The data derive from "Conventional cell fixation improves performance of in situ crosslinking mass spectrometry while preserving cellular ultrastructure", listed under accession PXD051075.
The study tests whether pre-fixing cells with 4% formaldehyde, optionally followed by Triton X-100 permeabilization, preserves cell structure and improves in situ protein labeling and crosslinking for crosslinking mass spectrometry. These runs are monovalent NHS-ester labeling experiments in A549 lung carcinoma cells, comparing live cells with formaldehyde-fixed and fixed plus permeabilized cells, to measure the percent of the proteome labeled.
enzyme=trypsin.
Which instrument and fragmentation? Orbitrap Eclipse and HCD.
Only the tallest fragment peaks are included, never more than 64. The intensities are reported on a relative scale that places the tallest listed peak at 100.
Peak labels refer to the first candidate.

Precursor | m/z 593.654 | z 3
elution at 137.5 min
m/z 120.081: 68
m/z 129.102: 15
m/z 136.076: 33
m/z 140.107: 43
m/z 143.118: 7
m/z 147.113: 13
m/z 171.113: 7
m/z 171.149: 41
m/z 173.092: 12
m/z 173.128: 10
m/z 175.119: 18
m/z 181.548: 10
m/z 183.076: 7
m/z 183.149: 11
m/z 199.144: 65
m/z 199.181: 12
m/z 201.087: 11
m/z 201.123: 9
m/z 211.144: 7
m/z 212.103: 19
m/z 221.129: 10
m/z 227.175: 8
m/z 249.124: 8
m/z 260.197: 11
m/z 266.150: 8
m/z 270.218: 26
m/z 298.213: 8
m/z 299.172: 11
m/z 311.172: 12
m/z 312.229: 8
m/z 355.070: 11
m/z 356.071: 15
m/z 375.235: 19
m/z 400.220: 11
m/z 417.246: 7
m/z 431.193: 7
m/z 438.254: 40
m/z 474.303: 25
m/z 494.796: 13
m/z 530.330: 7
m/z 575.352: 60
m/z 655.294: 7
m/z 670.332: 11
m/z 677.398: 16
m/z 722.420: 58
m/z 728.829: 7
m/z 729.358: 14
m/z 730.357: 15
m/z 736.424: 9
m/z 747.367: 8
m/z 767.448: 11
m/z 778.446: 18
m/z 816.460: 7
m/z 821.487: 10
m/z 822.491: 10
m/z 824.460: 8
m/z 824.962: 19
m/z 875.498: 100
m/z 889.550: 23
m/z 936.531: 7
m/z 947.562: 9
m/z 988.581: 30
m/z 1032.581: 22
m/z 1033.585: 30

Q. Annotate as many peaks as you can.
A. 175.119: y1 | 375.235: y3 | 474.303: y4 | 575.352: y5 | 722.420: y6 | 821.487: y7 | 1032.581: y9 | 201.087: b2 | 747.367: b6 | 183.076: b2-18 | 431.193: b4-18 | 729.358: b6-18 | 173.092: a2 | 311.172: internal PNV | 400.220: internal TNK[Propionyl] | 120.081: imm F | 822.491: y7 iso1

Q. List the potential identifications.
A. EAFTNK[Propionyl]PNVFTVVTR (probable, 90%)

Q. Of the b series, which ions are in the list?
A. b2 and b6.

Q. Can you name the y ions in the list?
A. y1, y3, y4, y5, y6, y7 and y9.

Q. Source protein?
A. Filamin-B (FLNB, O75369, Homo sapiens), residues 1340 to 1354.

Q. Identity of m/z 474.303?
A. That peak, m/z 474.303, is y4: the last 4 residues (VVTR), charge 1+.